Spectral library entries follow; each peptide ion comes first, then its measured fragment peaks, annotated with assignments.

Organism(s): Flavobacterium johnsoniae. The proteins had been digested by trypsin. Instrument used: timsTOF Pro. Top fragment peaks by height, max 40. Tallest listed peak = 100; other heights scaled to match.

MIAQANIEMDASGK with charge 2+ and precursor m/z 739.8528
245.13 16 = b2, 291.17 11 = y3, 316.17 14 = b3,
333.19 16, 362.21 11 = y4, 412.21 11,
444.23 21 = b4, 477.23 21 = y5, 498.26 13,
515.26 23 = b5, 524.23 14, 601.28 14,
608.27 34 = y6, 618.79 13, 627.30 14,
666.33 11, 705.39 11, 719.31 12 = y7-H2O,
725.36 12 = b7-NH3, 737.31 83 = y7, 742.37 18,
769.36 10, 850.40 25 = y8, 887.46 10,
957.46 21, 964.44 45 = y9, 966.43 12,
1018.48 10, 1035.48 72 = y10, 1136.59 10,
1145.52 32 = y11-H2O, 1163.54 27 = y11, 1199.56 14,
1217.54 24 = y12-NH3, 1234.58 59 = y12, 1346.64 16,
1443.67 24, 1460.64 25, 1478.69 100 = prec,
1493.58 19
P(correct): 0.99

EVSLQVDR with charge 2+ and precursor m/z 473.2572
273.12 3 = y2-NH3, 290.14 4 = y2, 316.16 6 = b3,
329.18 6, 339.16 2, 347.19 4,
359.20 3 = y6^2, 365.22 3, 372.18 4 = y3-NH3,
383.23 8, 389.21 13 = y3, 421.23 3,
442.70 2, 454.23 2, 465.28 3,
482.23 7, 500.25 9 = y4-NH3, 502.27 5,
517.27 63 = y4, 559.35 2, 597.22 3,
630.36 16 = y5, 636.42 2, 657.37 2,
665.32 2, 674.40 2, 699.39 8 = y6-H2O,
700.34 4, 717.39 100 = y6, 747.30 2,
759.38 4, 774.43 9, 813.45 4,
816.46 6 = y7, 831.47 6, 832.41 4,
879.48 2, 919.51 4, 979.52 3,
1057.53 3
P(correct): 0.99

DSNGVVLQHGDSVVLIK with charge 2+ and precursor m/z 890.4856
260.19 1 = y2, 374.15 1, 473.20 1 = b5,
554.26 1 = b6-H2O, 572.27 1 = b6, 605.35 1,
654.82 1 = b13^2, 658.46 2 = y6, 668.32 1 = b7-NH3,
732.94 2, 749.25 2, 789.97 1,
796.41 1, 830.51 2 = y8, 833.47 2,
881.48 2 = prec-H2O^2, 950.47 2 = b9, 967.56 4 = y9,
1307.75 3 = y12, 1407.69 1 = b14, 1763.95 3,
1779.97 100 = prec
P(correct): 0.99

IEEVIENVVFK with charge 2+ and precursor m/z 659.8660
243.13 12, 259.10 6, 294.18 19 = y2,
340.15 9, 342.20 7 = int. EVI, 357.17 13 = int. IEN,
372.18 64 = b3, 393.25 12 = y3, 442.23 18 = int. ENVV,
471.25 29 = b4, 473.26 9, 474.79 6,
492.32 6 = y4, 567.27 9, 571.28 10,
584.33 7 = b5, 589.29 7, 595.33 12,
600.29 13, 603.83 7, 606.36 23 = y5,
646.38 6, 666.33 9, 714.36 9,
735.40 100 = y6, 769.28 8, 783.43 15,
848.48 97 = y7, 850.50 22, 927.49 12,
930.53 7 = y8-NH3, 945.42 6, 947.56 44 = y8,
949.57 8, 974.53 8, 1059.61 6,
1076.60 78 = y9, 1171.53 23, 1205.65 38 = y10,
1301.72 9
P(correct): 0.99